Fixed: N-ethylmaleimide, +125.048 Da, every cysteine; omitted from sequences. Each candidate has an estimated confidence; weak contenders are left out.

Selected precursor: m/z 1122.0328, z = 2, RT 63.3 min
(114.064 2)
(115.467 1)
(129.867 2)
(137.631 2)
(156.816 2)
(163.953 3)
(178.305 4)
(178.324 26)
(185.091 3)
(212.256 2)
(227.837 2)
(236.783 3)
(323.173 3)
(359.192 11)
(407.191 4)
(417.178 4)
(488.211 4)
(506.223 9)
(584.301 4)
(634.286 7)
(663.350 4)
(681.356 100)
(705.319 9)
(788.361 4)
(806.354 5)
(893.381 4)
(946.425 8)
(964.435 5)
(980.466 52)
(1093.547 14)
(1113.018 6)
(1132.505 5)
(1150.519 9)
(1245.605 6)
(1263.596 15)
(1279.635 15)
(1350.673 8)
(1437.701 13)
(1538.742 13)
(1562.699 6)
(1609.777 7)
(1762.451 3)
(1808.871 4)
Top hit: SPSYAQATSAWLPSDPPQPDK 99%
PTMs: none
Molecular formula: C100H147N25O34
Monoisotopic mass: 2242.0542 Da
Intensity explained: 85%
Cleavages seen: 13 of 20
Observed mass: 2242.051 Da
Residues the ladder does not order: S1-P2, S3-Y4, P13-D15, P17-Q18, P19-K21
Labelled peaks:
185.091: b(2)
323.173: PPQ internal
359.192: y(3)
417.178: b(4)-H2O
488.211: b(5)-H2O
506.223: b(5)
584.301: y(5)
634.286: b(6)
663.350: y(6)-H2O
681.356: y(6)
705.319: b(7)
788.361: b(8)-H2O
806.354: b(8)
946.425: b(10)-H2O
964.435: b(10)
980.466: y(9)
1093.547: y(10)
1113.018: precursor-H2O++
1132.505: b(11)-H2O
1150.519: b(11)
1245.605: b(12)-H2O
1263.596: b(12)
1279.635: y(11)
1350.673: y(12)
1437.701: y(13)
1538.742: y(14)
1562.699: b(15)
1609.777: y(15)
1808.871: y(17)

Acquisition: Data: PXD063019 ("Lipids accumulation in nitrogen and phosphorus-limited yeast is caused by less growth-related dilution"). The study covers Yarrowia lipolytica and Rhodotorula toruloides. Experimental condition: strain: IFO0880; material: cells; method: label-free data-dependent acquisition, Orbitrap Fusion Lumos. The peptides result from digestion with trypsin. Ions fragmented via HCD.